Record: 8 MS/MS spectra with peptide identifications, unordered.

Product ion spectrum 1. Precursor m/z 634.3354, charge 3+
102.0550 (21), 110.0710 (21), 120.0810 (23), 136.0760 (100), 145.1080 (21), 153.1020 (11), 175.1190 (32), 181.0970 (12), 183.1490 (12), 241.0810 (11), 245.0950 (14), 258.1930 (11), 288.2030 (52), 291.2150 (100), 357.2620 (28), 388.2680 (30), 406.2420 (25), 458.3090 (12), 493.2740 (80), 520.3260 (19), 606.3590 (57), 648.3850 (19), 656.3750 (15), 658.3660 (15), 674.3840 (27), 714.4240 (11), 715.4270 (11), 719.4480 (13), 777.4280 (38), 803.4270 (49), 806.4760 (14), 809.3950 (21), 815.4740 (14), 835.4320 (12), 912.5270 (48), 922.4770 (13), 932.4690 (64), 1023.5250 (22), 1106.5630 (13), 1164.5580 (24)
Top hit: (itraq4)-VLTSEEEYSLLSDK(itraq4)
Reliability: 99%
Chemical formula: C78[13C]6H137N17[15N]2O30
Matched intensity: 57%
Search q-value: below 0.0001
Fragment annotation:
| m/z | ion |
|---|---|
| 102.0550 | E immonium |
| 136.0760 | Y immonium |
| 145.1080 | tag ion |
| 291.2150 | y1 |
| 357.2620 | b2 |
| 406.2420 | y2 |
| 458.3090 | b3 |
| 493.2740 | y3 |
| 606.3590 | y4 |
| 656.3750 | b5-H2O |
| 674.3840 | b5 |
| 719.4480 | y5 |
| 803.4270 | b6 |
| 806.4760 | y6 |
| 932.4690 | b7 |
| 1164.5580 | b9-H2O |

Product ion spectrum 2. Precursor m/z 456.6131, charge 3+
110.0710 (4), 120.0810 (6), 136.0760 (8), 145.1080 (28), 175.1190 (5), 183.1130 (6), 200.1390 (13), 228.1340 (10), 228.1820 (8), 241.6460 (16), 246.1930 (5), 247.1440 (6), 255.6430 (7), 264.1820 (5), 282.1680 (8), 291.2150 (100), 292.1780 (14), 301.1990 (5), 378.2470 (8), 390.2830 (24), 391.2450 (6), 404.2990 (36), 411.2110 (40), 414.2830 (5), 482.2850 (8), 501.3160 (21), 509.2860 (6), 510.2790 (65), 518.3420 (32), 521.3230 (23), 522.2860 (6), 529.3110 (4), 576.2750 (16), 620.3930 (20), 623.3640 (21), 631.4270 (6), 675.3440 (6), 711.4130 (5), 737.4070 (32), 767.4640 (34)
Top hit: (itraq4)-HEVININLK(itraq4)
Reliability: 99%
Chemical formula: C56[13C]6H106N16[15N]2O16
Matched intensity: 63%
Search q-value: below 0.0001
Fragment annotation:
| m/z | ion |
|---|---|
| 110.0710 | H immonium |
| 145.1080 | tag ion |
| 200.1390 | internal IN-CO |
| 228.1340 | internal IN |
| 255.6430 | b3^2+ |
| 282.1680 | b1 |
| 291.2150 | y1 |
| 404.2990 | y2 |
| 411.2110 | b2 |
| 482.2850 | a3 |
| 501.3160 | y3-NH3 |
| 510.2790 | b3 |
| 518.3420 | y3 |
| 623.3640 | b4 |
| 631.4270 | y4 |
| 737.4070 | b5 |

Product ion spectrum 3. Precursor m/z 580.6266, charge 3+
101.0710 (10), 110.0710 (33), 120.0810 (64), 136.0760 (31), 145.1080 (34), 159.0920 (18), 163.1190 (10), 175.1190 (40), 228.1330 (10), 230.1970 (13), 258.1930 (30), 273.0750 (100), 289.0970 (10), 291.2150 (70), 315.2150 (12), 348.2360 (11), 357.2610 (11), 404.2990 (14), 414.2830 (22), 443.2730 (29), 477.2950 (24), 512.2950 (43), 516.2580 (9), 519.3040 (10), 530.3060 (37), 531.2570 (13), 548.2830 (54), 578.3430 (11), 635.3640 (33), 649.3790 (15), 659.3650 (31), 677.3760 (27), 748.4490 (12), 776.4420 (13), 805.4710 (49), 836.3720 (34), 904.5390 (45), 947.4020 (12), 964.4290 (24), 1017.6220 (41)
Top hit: (itraq4)-GLQSFVQC(cam)QPFER
Reliability: 98%
Chemical formula: C74[13C]3H118N21[15N]O22S
Matched intensity: 45%
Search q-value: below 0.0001
Fragment annotation:
| m/z | ion |
|---|---|
| 101.0710 | Q immonium |
| 120.0810 | F immonium |
| 145.1080 | tag ion |
| 175.1190 | y1 |
| 315.2150 | b2 |
| 443.2730 | b3 |
| 512.2950 | b4-H2O |
| 530.3060 | b4 |
| 531.2570 | y4-NH3 |
| 548.2830 | y4 |
| 649.3790 | a5 |
| 659.3650 | b5-H2O |
| 677.3760 | b5 |
| 748.4490 | a6 |
| 776.4420 | b6 |
| 836.3720 | y6 |
| 947.4020 | y7-NH3 |
| 964.4290 | y7 |

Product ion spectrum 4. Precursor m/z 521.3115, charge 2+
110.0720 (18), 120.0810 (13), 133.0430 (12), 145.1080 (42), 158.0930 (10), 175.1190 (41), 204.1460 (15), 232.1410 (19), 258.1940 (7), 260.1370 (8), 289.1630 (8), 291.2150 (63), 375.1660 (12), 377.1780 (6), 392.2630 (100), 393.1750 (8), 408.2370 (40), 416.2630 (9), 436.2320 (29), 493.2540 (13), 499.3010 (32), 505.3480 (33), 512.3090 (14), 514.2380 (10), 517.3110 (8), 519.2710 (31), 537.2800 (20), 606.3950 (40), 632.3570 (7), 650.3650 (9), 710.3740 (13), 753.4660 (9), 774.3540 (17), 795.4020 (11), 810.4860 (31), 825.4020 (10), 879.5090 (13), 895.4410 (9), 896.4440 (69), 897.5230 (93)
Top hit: (itraq4)-SGFTITK(itraq4)
Reliability: 99%
Chemical formula: C42[13C]6H80N10[15N]2O13
Matched intensity: 55%
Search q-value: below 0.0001
Fragment annotation:
| m/z | ion |
|---|---|
| 120.0810 | F immonium |
| 145.1080 | tag ion |
| 204.1460 | a1 |
| 232.1410 | b1 |
| 289.1630 | b2 |
| 291.2150 | y1 |
| 392.2630 | y2 |
| 408.2370 | a3 |
| 436.2320 | b3 |
| 505.3480 | y3 |
| 512.3090 | parent-H2O^2+ |
| 519.2710 | b4-H2O |
| 537.2800 | b4 |
| 606.3950 | y4 |
| 632.3570 | b5-H2O |
| 650.3650 | b5 |
| 753.4660 | y5 |
| 810.4860 | y6 |

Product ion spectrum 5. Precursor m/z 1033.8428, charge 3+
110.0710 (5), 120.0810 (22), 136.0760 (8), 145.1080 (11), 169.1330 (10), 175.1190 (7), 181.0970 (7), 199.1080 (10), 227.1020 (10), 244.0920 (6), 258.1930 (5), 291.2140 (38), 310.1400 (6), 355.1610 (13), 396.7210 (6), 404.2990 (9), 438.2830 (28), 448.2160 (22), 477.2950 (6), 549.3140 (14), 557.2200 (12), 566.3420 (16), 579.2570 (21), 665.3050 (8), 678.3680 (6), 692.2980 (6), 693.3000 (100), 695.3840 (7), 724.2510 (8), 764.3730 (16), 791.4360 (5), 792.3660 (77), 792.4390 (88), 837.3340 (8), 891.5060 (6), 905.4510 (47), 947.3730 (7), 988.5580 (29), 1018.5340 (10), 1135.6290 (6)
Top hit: (itraq4)-SSEMNVLIPTEGGDFNEFPVPEQFK(itraq4)
Reliability: 99%
Chemical formula: C134[13C]6H211N31[15N]2O44S
Matched intensity: 87%
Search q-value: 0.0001
Fragment annotation:
| m/z | ion |
|---|---|
| 120.0810 | F immonium |
| 145.1080 | tag ion |
| 181.0970 | internal PT-H2O |
| 199.1080 | internal PT |
| 227.1020 | internal PE |
| 244.0920 | internal NE |
| 291.2140 | y1 |
| 355.1610 | internal PEQ |
| 396.7210 | y5^2+ |
| 438.2830 | y2 |
| 448.2160 | b3 |
| 549.3140 | y3-NH3 |
| 557.2200 | internal PTEGGD |
| 566.3420 | y3 |
| 579.2570 | b4 |
| 665.3050 | a5 |
| 693.3000 | b5 |
| 695.3840 | y4 |
| 764.3730 | a6 |
| 792.3660 | b6 |
| 792.4390 | y5 |
| 891.5060 | y6 |
| 905.4510 | b7 |
| 988.5580 | y7 |
| 1018.5340 | b8 |
| 1135.6290 | y8 |

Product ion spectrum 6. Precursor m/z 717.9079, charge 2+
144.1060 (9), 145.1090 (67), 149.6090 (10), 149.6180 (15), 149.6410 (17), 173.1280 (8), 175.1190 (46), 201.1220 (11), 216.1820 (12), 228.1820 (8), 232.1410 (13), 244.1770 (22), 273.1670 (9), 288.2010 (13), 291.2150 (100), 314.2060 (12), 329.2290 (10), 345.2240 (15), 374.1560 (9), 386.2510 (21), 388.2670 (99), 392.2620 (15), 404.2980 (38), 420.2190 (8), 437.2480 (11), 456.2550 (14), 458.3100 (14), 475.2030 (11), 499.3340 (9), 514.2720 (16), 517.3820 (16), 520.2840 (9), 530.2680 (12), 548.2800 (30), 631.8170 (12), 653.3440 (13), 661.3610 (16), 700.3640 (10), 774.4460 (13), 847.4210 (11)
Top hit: (itraq4)-STSQIGESLPK(itraq4)
Reliability: 99%
Chemical formula: C56[13C]6H107N15[15N]2O21
Matched intensity: 48%
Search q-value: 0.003
Fragment annotation:
| m/z | ion |
|---|---|
| 145.1090 | tag ion |
| 232.1410 | b1 |
| 291.2150 | y1 |
| 388.2670 | y2 |
| 420.2190 | b3 |
| 520.2840 | a4 |
| 530.2680 | b4-H2O |
| 548.2800 | b4 |
| 661.3610 | b5 |
| 700.3640 | b6-H2O |
| 774.4460 | y6 |
| 847.4210 | b7 |

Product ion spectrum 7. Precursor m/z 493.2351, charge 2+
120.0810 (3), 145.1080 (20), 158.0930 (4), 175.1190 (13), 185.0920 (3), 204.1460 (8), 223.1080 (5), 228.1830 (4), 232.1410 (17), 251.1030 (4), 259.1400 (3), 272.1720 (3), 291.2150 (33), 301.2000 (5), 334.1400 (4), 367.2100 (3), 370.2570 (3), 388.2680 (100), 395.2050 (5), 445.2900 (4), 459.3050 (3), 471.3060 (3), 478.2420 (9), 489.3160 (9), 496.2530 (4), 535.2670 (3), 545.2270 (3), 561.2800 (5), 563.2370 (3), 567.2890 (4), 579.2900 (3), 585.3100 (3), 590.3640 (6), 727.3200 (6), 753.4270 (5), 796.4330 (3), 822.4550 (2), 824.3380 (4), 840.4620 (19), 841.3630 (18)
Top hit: (itraq4)-NC(cam)GSFTR
Reliability: 90%
Chemical formula: C37[13C]3H64N13[15N]O13S
Matched intensity: 16%
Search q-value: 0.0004
Fragment annotation:
| m/z | ion |
|---|---|
| 120.0810 | F immonium |
| 145.1080 | tag ion |
| 158.0930 | y1-NH3 |
| 175.1190 | y1 |
| 259.1400 | y2-NH3 |
| 545.2270 | b4-H2O |
| 563.2370 | b4 |
| 567.2890 | y5 |
| 727.3200 | y6 |

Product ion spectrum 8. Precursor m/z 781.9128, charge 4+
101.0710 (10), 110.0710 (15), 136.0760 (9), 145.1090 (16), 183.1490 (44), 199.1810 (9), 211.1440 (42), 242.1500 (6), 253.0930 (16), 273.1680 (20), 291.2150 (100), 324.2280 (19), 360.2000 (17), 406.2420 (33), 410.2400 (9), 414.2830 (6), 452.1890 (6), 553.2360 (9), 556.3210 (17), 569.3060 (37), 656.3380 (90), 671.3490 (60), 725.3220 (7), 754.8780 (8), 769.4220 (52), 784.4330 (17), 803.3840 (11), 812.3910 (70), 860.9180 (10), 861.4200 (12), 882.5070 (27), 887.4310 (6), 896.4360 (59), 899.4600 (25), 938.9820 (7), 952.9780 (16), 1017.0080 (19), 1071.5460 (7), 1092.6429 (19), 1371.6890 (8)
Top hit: (itraq4)-QSPVDIDTATAQHDPALQPLLISYDK(itraq4)
Reliability: 99%
Chemical formula: C133[13C]6H222N34[15N]2O45
Matched intensity: 96%
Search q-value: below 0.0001
Fragment annotation:
| m/z | ion |
|---|---|
| 101.0710 | Q immonium |
| 110.0710 | H immonium |
| 136.0760 | Y immonium |
| 145.1090 | tag ion |
| 183.1490 | internal PL-CO |
| 211.1440 | internal PL |
| 242.1500 | internal LQ |
| 253.0930 | internal HD |
| 273.1680 | b1 |
| 291.2150 | y1 |
| 324.2280 | internal PLL |
| 360.2000 | b2 |
| 406.2420 | y2 |
| 410.2400 | internal PALQ |
| 452.1890 | internal AQHD |
| 556.3210 | b4 |
| 569.3060 | y3 |
| 656.3380 | y4 |
| 671.3490 | b5 |
| 754.8780 | b13^2+ |
| 769.4220 | y5 |
| 784.4330 | b6 |
| 803.3840 | b14-H2O^2+ |
| 812.3910 | b14^2+ |
| 860.9180 | b15^2+ |
| 861.4200 | b15^2+ iso1 |
| 882.5070 | y6 |
| 887.4310 | b16-H2O^2+ |
| 896.4360 | b16^2+ |
| 899.4600 | b7 |
| 952.9780 | b17^2+ |
| 1017.0080 | b18^2+ |
| 1071.5460 | b9 |
| 1092.6429 | y8 |
| 1371.6890 | b12 |

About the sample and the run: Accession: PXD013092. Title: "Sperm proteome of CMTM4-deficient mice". Sample origin: Mus musculus. Pooled sperm proteins reduced with DTT, alkylated with iodoacetamide, trypsin digested overnight, iTRAQ labelled; analysed on a Q Exactive. Sample conditions: material: sperm; itraq mix: Cmtm4 knockout and wild type. Protease for the digest: trypsin. The spectra were recorded on Q Exactive.